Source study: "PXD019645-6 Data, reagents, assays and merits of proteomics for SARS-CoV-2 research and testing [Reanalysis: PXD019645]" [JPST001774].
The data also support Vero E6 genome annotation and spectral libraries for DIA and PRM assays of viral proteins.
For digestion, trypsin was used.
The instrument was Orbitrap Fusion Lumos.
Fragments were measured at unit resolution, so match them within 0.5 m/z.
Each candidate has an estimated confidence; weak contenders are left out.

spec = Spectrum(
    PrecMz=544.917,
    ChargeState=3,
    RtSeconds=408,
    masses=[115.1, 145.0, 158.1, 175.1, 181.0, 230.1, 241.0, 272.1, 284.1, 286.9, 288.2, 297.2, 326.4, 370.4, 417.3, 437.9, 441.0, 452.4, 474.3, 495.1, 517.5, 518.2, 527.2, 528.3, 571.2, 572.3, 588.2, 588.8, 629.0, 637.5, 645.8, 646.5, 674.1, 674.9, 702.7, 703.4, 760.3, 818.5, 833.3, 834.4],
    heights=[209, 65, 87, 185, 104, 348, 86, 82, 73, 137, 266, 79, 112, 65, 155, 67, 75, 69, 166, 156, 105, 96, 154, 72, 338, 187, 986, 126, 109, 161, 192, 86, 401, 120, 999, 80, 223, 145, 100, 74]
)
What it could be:
#1 GGDGGDGERFNPGELR | 0.99
Modified residues: none; Molecular formula: C66H101N23O26; Theoretical neutral mass: 1631.7288 Da; Explained intensity: 62%; Bonds covered: 9 of 15; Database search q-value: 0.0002
Peak labels: 115.1: b2, 158.1: y1-NH3, 175.1: y1, 230.1: b3, 288.2: y2, 417.3: y3, 474.3: y4, 495.1: y8++, 571.2: y5 or b12-H2O++, 588.2: y10++, 674.1: y12++, 702.7: y13++, 760.3: y14++